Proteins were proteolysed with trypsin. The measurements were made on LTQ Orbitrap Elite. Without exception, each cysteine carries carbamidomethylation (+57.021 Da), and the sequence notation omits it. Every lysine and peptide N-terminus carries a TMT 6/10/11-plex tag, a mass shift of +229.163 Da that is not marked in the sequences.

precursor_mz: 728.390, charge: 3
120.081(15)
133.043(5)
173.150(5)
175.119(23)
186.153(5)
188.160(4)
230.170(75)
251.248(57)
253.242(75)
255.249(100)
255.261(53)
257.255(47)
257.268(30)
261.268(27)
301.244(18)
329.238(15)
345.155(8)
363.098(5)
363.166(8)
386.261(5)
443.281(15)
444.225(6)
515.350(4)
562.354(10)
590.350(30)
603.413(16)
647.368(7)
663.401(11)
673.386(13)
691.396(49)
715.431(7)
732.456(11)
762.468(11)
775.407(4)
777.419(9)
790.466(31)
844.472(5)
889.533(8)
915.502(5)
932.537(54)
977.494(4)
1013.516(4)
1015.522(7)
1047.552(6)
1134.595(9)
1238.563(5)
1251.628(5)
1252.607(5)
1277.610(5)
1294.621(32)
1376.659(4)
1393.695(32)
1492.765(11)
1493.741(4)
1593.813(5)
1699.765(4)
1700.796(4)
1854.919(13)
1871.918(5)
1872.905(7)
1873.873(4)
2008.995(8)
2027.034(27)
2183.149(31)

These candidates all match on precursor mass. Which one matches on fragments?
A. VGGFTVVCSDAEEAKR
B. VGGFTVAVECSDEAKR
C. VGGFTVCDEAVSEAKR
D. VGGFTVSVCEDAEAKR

A, VGGFTVVCSDAEEAKR.

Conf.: firm, 99%
Peak annotations:
  230.170 cleaved tag
  932.537 y6
  691.396 b5
  1294.621 y9
  1393.695 y10
  790.466 b6
  2183.149 precursor
  590.350 b4
  175.119 y1
  301.244 a1
  603.413 y3
  443.281 b3
  120.081 imm(F)
  329.238 b1
  673.386 b5-18
  1854.919 y15
  663.401 a5
  732.456 y4
  1492.765 y11
  762.468 a6
  562.354 a4
  1134.595 y8
  889.533 b7
  363.166 internal GGFT
  715.431 y4-17
  844.472 y5-17
  133.043 imm(C(cam))
  386.261 b2
  915.502 y6-17
  1251.628 b10
  1277.610 y9-17
  1593.813 y12
  363.098 internal CSD
  1376.659 y10-17
  515.350 y2-17